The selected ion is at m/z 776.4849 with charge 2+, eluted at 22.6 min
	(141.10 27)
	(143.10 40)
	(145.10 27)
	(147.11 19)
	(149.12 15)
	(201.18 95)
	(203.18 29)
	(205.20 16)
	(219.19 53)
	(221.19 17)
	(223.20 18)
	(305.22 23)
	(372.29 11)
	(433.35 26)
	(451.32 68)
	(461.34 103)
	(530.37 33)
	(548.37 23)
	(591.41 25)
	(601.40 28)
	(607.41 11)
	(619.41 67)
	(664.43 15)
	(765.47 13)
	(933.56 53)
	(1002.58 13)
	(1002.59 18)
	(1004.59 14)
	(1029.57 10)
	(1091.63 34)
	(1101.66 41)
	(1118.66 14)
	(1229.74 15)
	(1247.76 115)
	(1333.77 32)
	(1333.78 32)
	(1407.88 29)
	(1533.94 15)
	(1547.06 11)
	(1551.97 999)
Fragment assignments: y(1) at 451.32; y(2) at 548.37; y(3) at 619.41; b(6) at 933.56; y(7)-H2O at 1002.59; b(7) at 1004.59; y(8) at 1091.63; b(8) at 1101.66
Top hit: (itraq8)-RASSARAPK(itraq8)
Confidence: 0.90
Chemical formula: C52[13C]14H118N22[15N]2O18; Cleavages seen: 4 of 8; From protein: FH2 domain-containing protein 1 (FHDC1, Q9C0D6); Residues: 1088-1096

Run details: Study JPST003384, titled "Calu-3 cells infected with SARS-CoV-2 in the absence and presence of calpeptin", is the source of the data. This sample is of Homo sapiens origin. Cell lysate proteins digested and fractionated (apparently cation exchange, CEX fractions); 85 min LC gradient on a TripleTOF 5600. The sample: strain: Calu-3; material: cells. Peptides were generated by digestion with trypsin. Instrument used: TripleTOF 5600.